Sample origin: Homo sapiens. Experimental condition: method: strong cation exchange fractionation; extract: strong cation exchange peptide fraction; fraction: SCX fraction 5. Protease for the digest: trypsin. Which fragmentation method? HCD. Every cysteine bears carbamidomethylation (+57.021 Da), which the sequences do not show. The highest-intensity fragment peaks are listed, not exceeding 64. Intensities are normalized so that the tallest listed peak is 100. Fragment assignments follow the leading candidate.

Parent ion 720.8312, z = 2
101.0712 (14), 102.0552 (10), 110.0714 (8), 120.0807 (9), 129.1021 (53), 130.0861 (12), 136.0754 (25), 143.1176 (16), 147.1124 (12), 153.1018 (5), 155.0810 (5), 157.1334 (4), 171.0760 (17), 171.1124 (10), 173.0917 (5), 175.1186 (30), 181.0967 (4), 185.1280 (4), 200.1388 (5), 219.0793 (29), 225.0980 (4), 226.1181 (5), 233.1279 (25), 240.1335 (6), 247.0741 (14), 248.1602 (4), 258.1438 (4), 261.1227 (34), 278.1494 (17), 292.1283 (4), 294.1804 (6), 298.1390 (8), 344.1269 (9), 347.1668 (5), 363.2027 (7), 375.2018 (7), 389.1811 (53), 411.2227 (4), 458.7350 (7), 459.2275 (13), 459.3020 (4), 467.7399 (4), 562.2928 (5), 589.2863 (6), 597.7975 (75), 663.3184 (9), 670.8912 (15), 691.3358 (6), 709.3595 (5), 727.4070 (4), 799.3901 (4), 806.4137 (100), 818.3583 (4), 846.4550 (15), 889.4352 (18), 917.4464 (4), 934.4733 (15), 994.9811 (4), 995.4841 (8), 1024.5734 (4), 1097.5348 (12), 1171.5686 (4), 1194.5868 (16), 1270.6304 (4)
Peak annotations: y_1 (175.1186) | y_3 (347.1668) | y_5 (562.2928) | y_6 (709.3595) | y_7 (806.4137) | y_8 (934.4733) | y_8²⁺ (467.7399) | y_9 (1097.5348) | y_10 (1194.5868) | y_10²⁺ (597.7975) | y_11²⁺ (663.3184) | b_2 (247.0741) | b_3 (344.1269) | y_8-NH3 (917.4464) | y_8-H2O²⁺ (458.7350) | y_8-NH3²⁺ (459.2275) | y_10-NH3²⁺ (589.2863) | a_2 (219.0793) | internal QP (226.1181) | internal PY-CO (233.1279) | internal PY (261.1227) | internal YQ (292.1283) | internal FSK (363.2027) | internal PYQ (389.1811) | Imm-Q (101.0712) | Imm-F (120.0807) | Imm-Y (136.0754)
Peptide: DMPYQPFSKGDR, 99%
Mods: none; Chemical formula: C63H93N17O20S; Theoretical neutral mass: 1439.6503 Da; Cleavages seen: 9 of 11